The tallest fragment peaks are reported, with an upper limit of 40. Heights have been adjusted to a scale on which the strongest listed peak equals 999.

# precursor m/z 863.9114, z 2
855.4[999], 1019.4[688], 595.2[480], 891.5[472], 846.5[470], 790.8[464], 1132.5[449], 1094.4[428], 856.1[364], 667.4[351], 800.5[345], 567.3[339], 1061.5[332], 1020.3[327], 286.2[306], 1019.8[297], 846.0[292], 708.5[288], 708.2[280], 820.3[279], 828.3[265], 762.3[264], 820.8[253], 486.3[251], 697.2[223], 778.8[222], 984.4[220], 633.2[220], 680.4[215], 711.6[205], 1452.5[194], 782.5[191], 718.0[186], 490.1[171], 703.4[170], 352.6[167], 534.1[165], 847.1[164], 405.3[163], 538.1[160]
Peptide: AVGETHIKEENNEEK (firm)
Modifications: none
Molecular formula: C71H115N21O29
Calculated mass: 1725.8170 Da
Bond coverage: 9 of 14
Order not fixed by the main ion series: G3-H6
Peak annotations:
855.4[999] [none], 1019.4[688] [y8+], 595.2[480] [b6+], 891.5[472] [y7+], 846.5[470] [none], 790.8[464] [b14++], 1132.5[449] [y9+], 1094.4[428] [b10+], 856.1[364] [none], 667.4[351] [none], 800.5[345] [none], 567.3[339] [y9++ or a6+], 1061.5[332] [none], 1020.3[327] [none], 286.2[306] [none], 1019.8[297] [none], 846.0[292] [none], 708.5[288] [b7+], 708.2[280] [none], 820.3[279] [none], 828.3[265] [y14++], 762.3[264] [y6+], 820.8[253] [none], 486.3[251] [none], 697.2[223] [none], 778.8[222] [y13++], 984.4[220] [none], 633.2[220] [y5+], 680.4[215] [a7+], 711.6[205] [none], 1452.5[194] [none], 782.5[191] [none], 718.0[186] [none], 490.1[171] [none], 703.4[170] [none], 352.6[167] [none], 534.1[165] [none], 847.1[164] [none], 405.3[163] [y3+], 538.1[160] [none]

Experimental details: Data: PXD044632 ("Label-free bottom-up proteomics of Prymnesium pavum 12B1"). The sample comes from Prymnesium parvum. Bottom-up label-free proteomics of the haptophyte alga Prymnesium parvum strain 12B1, aimed at finding tryptic peptides that confirm expression of the putative giant PKZILLA polyketide synthase proteins. One cell pellet was digested and injected three times as technical replicates. Sample conditions: strain: 12B1; material: lyophilized cell pellet; extract: tryptic peptides (urea/SDS lysate). The sample was digested using trypsin. Acquisition details: instrument Orbitrap Fusion, fragmentation CID. Fragment m/z values are accurate only to about 0.5.